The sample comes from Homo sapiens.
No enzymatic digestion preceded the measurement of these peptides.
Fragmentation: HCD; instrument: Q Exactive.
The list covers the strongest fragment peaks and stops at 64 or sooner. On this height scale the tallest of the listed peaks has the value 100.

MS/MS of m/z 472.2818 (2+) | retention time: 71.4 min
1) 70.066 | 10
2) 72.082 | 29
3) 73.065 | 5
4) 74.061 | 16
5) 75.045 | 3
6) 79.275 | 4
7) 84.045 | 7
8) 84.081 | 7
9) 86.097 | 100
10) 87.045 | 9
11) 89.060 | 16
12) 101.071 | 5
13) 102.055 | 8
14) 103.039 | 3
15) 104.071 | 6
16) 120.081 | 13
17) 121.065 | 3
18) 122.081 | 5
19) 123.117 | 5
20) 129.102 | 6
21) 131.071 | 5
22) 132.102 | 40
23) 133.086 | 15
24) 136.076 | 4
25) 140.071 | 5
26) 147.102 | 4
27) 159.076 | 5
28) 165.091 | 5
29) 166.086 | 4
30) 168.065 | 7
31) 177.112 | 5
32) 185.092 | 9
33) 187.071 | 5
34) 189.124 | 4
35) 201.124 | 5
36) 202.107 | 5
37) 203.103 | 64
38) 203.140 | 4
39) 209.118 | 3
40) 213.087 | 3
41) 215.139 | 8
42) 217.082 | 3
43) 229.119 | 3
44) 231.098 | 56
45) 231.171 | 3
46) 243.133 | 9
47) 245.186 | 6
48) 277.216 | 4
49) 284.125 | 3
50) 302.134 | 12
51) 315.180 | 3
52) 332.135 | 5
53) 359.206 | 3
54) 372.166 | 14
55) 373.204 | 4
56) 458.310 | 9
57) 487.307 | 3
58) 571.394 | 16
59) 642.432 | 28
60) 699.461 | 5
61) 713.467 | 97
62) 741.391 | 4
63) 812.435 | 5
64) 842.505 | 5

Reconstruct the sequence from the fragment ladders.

Neutral mass 942.549 Da (precursor m/z 472.2818, 2+).

y fragments, read from the C-terminus, starting with one water and one proton (19.018):
y1 132.102: +113.084 = L/I
y2 189.124: +57.022 = G
y4 458.310: +269.186 = maybe L/I + R; order not shown
y5 571.394: +113.084 = L/I
y6 642.432: +71.038 = A
y7 713.467: +71.035 = A
y8 842.505: +129.038 = E
How far from the last y ion to MH+? 101.05 = T

The b-ion series, read from the N-terminus, with a start of 1.007 (one proton):
b2 231.098: +230.091 = maybe E + T, or M + V; order not shown
b3 302.134: +71.036 = A

What the steps support is TEAAL<gap 269.186>GL; they leave the rest open. L = Leu or Ile.

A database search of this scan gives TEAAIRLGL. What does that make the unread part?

Gap 269.186 -> RL (269.185)
The whole peptide comes to 942.550 Da, against 942.549 measured.

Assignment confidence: very high, 99%
Identified fragments: {"74.061": "a1+", "84.045": "Imm-E-H2O", "86.097": "Imm-L/I", "102.055": "Imm-E", "132.102": "y1+", "189.124": "y2+", "203.103": "a2+", "213.087": "b2-H2O+", "231.098": "b2+", "284.125": "b3-H2O+", "302.134": "b3+", "458.310": "y4+", "571.394": "y5+", "642.432": "y6+", "713.467": "y7+", "842.505": "y8+"}